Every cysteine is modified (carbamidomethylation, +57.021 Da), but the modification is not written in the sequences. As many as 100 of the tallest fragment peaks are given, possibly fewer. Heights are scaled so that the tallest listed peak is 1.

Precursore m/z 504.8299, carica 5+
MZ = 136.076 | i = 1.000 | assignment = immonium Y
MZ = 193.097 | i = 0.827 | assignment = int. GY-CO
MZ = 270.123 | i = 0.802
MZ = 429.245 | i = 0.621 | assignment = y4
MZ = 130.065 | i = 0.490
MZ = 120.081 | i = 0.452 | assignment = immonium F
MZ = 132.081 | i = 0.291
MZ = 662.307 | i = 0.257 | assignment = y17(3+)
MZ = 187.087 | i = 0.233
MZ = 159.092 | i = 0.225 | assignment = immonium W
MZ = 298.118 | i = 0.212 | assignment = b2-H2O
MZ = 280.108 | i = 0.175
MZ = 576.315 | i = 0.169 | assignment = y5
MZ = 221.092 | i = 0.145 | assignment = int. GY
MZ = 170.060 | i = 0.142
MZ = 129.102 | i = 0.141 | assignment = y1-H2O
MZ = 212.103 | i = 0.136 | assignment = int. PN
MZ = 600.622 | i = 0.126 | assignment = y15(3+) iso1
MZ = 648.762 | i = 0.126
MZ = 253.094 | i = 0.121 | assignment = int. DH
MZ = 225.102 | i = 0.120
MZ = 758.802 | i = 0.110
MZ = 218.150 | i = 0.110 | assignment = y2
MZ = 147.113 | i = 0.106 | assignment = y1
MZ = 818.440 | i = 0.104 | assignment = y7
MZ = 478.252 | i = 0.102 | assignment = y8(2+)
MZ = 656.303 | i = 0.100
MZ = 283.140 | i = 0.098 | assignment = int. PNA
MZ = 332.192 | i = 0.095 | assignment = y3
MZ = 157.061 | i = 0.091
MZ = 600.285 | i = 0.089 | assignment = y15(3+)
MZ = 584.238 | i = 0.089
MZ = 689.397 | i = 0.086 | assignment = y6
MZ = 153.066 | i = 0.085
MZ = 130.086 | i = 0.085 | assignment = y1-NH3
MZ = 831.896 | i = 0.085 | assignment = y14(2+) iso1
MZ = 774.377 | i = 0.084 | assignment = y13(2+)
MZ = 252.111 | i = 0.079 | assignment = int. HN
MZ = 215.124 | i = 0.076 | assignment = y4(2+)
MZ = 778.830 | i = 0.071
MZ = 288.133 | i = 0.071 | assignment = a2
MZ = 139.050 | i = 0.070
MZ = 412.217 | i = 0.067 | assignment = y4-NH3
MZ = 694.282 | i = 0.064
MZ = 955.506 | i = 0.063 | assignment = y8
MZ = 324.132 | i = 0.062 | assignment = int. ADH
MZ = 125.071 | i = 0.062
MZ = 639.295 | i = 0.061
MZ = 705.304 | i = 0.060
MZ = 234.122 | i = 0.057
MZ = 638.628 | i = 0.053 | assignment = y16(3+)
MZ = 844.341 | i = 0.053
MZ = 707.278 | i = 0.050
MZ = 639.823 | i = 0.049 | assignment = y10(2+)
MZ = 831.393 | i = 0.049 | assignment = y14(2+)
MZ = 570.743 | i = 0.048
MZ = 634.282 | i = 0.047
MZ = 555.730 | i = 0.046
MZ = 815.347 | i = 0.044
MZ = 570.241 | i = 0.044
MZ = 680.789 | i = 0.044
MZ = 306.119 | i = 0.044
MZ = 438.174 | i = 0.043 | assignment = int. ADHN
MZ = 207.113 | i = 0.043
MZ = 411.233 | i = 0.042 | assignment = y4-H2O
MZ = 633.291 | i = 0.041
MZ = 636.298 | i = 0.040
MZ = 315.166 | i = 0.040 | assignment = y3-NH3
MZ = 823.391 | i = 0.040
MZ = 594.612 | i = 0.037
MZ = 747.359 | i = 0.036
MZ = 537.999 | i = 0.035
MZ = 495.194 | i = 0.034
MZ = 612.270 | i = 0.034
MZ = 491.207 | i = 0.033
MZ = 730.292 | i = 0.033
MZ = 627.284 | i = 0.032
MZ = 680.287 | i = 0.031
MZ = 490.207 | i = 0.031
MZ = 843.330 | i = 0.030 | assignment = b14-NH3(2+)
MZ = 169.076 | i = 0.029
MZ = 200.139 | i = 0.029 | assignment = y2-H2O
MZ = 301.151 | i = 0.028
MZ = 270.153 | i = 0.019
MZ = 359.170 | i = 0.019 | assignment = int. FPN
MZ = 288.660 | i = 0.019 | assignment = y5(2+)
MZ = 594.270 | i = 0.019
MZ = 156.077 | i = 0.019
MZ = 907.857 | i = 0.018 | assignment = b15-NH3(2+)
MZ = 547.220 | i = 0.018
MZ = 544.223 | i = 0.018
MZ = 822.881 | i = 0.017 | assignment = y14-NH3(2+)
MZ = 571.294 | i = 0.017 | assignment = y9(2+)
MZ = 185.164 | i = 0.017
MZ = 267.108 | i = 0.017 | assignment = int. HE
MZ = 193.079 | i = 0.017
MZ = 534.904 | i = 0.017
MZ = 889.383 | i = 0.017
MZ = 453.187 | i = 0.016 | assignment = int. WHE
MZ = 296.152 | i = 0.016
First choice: EWGYADHNGPDHWHELFPNAK
Estimated probability: 99%
Elemental formula: C116H150N32O33 | Intensity explained: 59% | Bonds covered: 15 of 20 | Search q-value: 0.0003 | Taxon: Bos taurus | Order not fixed by the main ion series: E1-Y4, G9-D11

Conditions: The specimen is from Bos taurus. Conditions of this sample: material: lens cortex (laser capture microdissected). Protein digestion was performed with trypsin. Instrument: Q Exactive Plus, HCD.